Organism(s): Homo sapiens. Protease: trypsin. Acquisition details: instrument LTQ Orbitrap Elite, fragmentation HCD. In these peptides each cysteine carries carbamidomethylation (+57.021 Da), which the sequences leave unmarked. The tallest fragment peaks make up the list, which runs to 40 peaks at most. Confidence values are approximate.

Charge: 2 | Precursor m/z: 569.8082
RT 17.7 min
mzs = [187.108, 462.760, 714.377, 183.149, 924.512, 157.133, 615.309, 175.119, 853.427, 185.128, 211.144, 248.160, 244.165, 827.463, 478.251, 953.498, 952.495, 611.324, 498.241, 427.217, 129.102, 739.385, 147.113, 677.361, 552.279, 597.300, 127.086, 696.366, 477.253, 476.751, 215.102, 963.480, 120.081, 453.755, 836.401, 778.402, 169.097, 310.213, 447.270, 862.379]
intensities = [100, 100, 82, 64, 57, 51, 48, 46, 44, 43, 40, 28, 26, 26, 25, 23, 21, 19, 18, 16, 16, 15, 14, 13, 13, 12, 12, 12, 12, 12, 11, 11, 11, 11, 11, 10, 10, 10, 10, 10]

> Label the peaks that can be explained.
147.113 = y1, 248.160 = y2, 478.251 = y4, 615.309 = y5, 714.377 = y6, 827.463 = y7, 924.512 = y8, 462.760 = y8++, 215.102 = b2, 129.102 = y1-H2O, 597.300 = y5-H2O, 696.366 = y6-H2O, 453.755 = y8-H2O++, 187.108 = a2, 183.149 = internal-PI-CO, 211.144 = internal-PI, 310.213 = internal-VPI, 447.270 = internal-PIVH, 677.361 = internal-PIVHTE

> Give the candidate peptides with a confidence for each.
- DVPIVHTETK 99%

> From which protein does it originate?
Protein 4.1 (EPB41, P11171), residues 754 to 763.

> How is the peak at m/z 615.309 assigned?
The peak at m/z 615.309 belongs to y5, i.e. the last 5 residues (HTETK), charge 1+.